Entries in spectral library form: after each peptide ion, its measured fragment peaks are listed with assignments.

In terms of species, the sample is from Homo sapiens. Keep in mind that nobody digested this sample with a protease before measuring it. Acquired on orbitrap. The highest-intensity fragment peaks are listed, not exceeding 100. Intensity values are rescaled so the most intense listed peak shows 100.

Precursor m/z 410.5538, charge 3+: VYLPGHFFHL
120.081 ... 40 "immonium F" | 123.042 ... 3 | 123.081 ... 6 | 129.103 ... 5 | 132.102 ... 4 "y1" | 136.076 ... 100 "immonium Y" | 137.097 ... 2 | 156.077 ... 2 | 159.081 ... 4 | 179.107 ... 2 |
183.150 ... 2 | 195.088 ... 5 "GH internal" | 219.150 ... 2 | 223.095 ... 2 | 229.003 ... 2 | 235.145 ... 21 "a2" | 238.114 ... 2 | 244.214 ... 6 | 249.161 ... 22 "YL-28 internal" | 251.151 ... 2 "y2-18" |
255.207 ... 8 | 256.155 ... 2 | 257.141 ... 4 "HF-28 internal" | 259.124 ... 2 | 263.071 ... 2 | 263.140 ... 6 "b2" | 269.162 ... 17 "y2" | 277.157 ... 2 "YL internal" | 285.136 ... 13 "HF internal" | 292.142 ... 11 "PGH internal" |
295.152 ... 5 | 309.156 ... 3 | 323.148 ... 4 | 329.175 ... 3 | 333.631 ... 6 | 342.157 ... 7 "GHF internal" | 344.125 ... 2 | 346.141 ... 1 | 350.097 ... 3 | 367.122 ... 2 |
370.151 ... 3 | 375.183 ... 2 | 381.662 ... 3 | 384.180 ... 2 | 390.174 ... 11 | 393.104 ... 8 | 414.193 ... 4 | 416.230 ... 9 "y3" | 417.150 ... 4 | 429.124 ... 2 |
432.204 ... 8 "HFF internal" | 439.210 ... 13 "PGHF internal" | 458.996 ... 2 | 461.233 ... 1 | 473.214 ... 3 | 489.227 ... 4 "GHFF internal" | 517.221 ... 2 | 531.247 ... 2 | 536.144 ... 3 | 541.049 ... 2 |
541.265 ... 5 | 543.052 ... 3 | 553.172 ... 1 | 558.284 ... 8 | 563.257 ... 4 | 563.308 ... 9 | 568.268 ... 1 | 576.142 ... 1 | 577.280 ... 3 | 586.279 ... 15 "PGHFF internal" |
591.236 ... 2 | 591.304 ... 12 | 598.289 ... 2 | 613.250 ... 7 | 619.334 ... 2 | 624.235 ... 5 | 626.285 ... 4 | 637.333 ... 3 | 644.296 ... 2 | 649.229 ... 18 |
666.255 ... 15 | 676.244 ... 1 | 695.343 ... 23 | 700.358 ... 22 "y5" | 722.344 ... 2 | 723.339 ... 25 "PGHFFH internal" | 741.351 ... 12 | 757.380 ... 25 "y6" | 762.310 ... 3 | 804.324 ... 25 |
808.425 ... 3 | 836.417 ... 3 | 854.434 ... 44 "y7" | 943.384 ... 2 | 1137.518 ... 3
Match confidence: 0.99

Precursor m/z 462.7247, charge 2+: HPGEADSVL
120.081 ... 8 | 129.103 ... 33 | 132.102 ... 100 "y1" | 136.076 ... 13 | 141.103 ... 3 | 156.077 ... 3 | 157.098 ... 4 | 159.113 ... 5 | 167.082 ... 3 | 175.120 ... 4 |
185.056 ... 3 | 185.093 ... 5 | 187.072 ... 3 "GE internal" | 203.140 ... 3 | 213.088 ... 6 | 226.156 ... 3 | 231.172 ... 5 "y2" | 235.120 ... 88 "b2" | 251.104 ... 2 | 256.094 ... 3 "ADS-18 internal" |
256.130 ... 2 | 258.110 ... 2 "GEA internal" | 261.124 ... 2 | 274.105 ... 2 "ADS internal" | 274.131 ... 20 "b3-18" | 282.109 ... 2 | 284.124 ... 11 "PGE internal" | 289.166 ... 1 | 292.141 ... 2 "b3" | 300.120 ... 9 |
308.125 ... 2 | 309.156 ... 7 | 324.641 ... 1 | 331.100 ... 3 | 336.119 ... 2 | 341.019 ... 1 | 347.152 ... 2 | 353.146 ... 2 | 355.162 ... 15 "PGEA internal" | 359.027 ... 13 |
372.189 ... 2 | 375.135 ... 5 | 403.174 ... 9 "b4-18" | 405.789 ... 1 | 407.158 ... 2 | 421.185 ... 9 "b4" | 421.216 ... 2 | 424.184 ... 7 | 435.190 ... 3 | 437.220 ... 1 |
446.216 ... 2 | 452.181 ... 4 | 460.170 ... 2 | 470.190 ... 27 "PGEAD internal" | 474.211 ... 9 "b5-18" | 475.224 ... 2 | 476.177 ... 2 | 487.217 ... 4 | 491.237 ... 2 | 492.220 ... 14 "b5" |
511.220 ... 2 | 517.255 ... 1 | 520.202 ... 4 | 522.188 ... 2 | 529.226 ... 2 | 539.211 ... 14 | 556.241 ... 2 | 557.221 ... 13 "PGEADS internal" | 561.242 ... 2 | 574.247 ... 3 |
589.239 ... 44 "b6-18" | 607.249 ... 35 "b6" | 610.287 ... 4 | 616.239 ... 3 | 628.296 ... 5 | 632.281 ... 2 | 634.251 ... 3 | 638.278 ... 3 | 648.274 ... 20 | 658.259 ... 38 |
666.286 ... 30 "a7" | 675.286 ... 4 | 676.271 ... 85 "b7-18" | 683.031 ... 3 | 694.281 ... 71 "b7" | 703.272 ... 2 | 721.282 ... 2 | 729.333 ... 5 | 735.537 ... 4 | 747.345 ... 27 |
753.295 ... 2 | 757.331 ... 8 | 765.356 ... 23 "a8" | 775.340 ... 15 "b8-18" | 782.146 ... 2 | 793.350 ... 6 "b8" | 824.586 ... 5 | 859.175 ... 3 | 895.660 ... 4 | 923.653 ... 5
Match confidence: 0.99